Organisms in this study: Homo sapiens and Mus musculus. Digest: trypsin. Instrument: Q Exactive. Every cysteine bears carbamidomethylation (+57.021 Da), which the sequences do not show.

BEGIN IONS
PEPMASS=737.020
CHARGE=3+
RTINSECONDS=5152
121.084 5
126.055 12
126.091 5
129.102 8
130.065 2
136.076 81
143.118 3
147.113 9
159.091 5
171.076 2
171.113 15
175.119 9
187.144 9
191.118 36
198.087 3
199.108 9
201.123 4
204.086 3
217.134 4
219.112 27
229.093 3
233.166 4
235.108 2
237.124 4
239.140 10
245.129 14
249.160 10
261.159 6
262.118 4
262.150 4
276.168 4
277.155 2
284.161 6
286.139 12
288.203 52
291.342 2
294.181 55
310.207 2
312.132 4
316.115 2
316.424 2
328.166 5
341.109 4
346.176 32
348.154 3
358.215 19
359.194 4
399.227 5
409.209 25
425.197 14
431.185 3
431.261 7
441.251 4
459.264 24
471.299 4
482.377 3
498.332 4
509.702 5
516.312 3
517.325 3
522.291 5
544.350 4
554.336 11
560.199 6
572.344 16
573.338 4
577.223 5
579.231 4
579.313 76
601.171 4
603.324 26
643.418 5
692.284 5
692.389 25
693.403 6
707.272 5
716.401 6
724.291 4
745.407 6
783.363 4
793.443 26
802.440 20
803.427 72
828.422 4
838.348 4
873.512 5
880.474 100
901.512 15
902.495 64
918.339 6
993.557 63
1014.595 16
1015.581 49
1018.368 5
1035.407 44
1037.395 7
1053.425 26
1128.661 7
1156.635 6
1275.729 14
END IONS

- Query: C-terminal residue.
  K = lysine.

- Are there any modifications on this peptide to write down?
  No, nothing to report.

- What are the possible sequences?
  FAEDNFNNTYISTIGIDFK
Match confidence: secure

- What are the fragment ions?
  147.113	y1 +K
294.181	y2 +F
409.209	y3 +D
522.291	y4 +I
579.313	y5 +G
692.389	y6 +I
793.443	y7 +T
880.474	y8 +S
993.557	y9 +I
1156.635	y10 +Y
219.112	b2 +FA
348.154	b3 +E
577.223	b5 +DN
724.291	b6 +F
1053.425	b9 +NNT
129.102	y1-H2O
276.168	y2-H2O
277.155	y2-NH3
560.199	b5-NH3
707.272	b6-NH3
1035.407	b9-H2O
191.118	a2
143.118	IG-CO internal
171.113	IG internal
201.123	IS internal
229.093	NN internal
262.118	NF internal
286.139	GID internal
316.115	AED internal
359.194	STIG internal
136.076	imm Y

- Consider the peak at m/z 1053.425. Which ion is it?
  That peak, m/z 1053.425, is b9: the first 9 residues (FAEDNFNNT), charge 1+.

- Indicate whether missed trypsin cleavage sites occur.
  No.